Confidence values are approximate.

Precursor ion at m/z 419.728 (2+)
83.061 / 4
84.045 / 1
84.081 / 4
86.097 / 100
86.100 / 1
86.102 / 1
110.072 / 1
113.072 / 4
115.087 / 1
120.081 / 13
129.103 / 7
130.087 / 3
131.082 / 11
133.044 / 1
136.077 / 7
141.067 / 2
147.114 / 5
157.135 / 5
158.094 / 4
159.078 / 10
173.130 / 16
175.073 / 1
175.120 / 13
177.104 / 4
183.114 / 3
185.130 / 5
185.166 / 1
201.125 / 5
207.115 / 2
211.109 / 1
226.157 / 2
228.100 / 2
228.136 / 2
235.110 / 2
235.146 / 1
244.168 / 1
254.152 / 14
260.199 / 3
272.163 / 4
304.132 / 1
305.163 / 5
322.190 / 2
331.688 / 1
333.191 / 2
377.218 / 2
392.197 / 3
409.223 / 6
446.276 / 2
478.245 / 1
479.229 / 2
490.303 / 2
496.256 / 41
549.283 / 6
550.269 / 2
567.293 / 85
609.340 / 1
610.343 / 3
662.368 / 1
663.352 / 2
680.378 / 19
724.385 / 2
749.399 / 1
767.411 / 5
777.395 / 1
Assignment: ASIASSFR
Est. probability: 99%
Competing matches: none in contention
Modifications: none; Molecular formula: C36H59N11O12; Intensity explained: 84%; Bonds covered: 7 of 7; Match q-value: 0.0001; Protein match: Sphingolipid long chain base-responsive protein LSP1 (LSP1, Q12230); Residues: 36-43; Measured neutral mass: 837.441 Da; Residues the ladder does not order: none
Peak labels: imm L/I at 86.097, y5 at 567.293, y4 at 496.256, y6 at 680.378, int(SI-CO) at 173.130, b3-H2O at 254.152, imm F at 120.081, y1 at 175.120, a2 at 131.082, b2 at 159.078, y5-H2O at 549.283, y3 at 409.223, int(IA-CO) at 157.135, y2-NH3 at 305.163, y7 at 767.411, int(IA) at 185.130, int(SI) at 201.125, b3 at 272.163, y1-NH3 at 158.094, y3-NH3 at 392.197, int(SI-H2O) at 183.114, int(SF-CO) at 207.115, y2 at 322.190, y6-NH3 at 663.352, y5-NH3 at 550.269, b2-H2O at 141.067, y4-NH3 at 479.229, int(SF) at 235.110, y4-H2O at 478.245, a3 at 244.168, y6-H2O at 662.368, int(SS) at 175.073, y6-H2O²⁺ at 331.688, y7-H2O at 749.399

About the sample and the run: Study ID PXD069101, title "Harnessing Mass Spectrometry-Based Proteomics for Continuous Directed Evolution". Sample species: Saccharomyces cerevisiae. Experimental condition: method: nano C18 LC, Orbitrap Fusion DDA, label-free. Cleavage enzyme: trypsin. How were the ions fragmented? By HCD.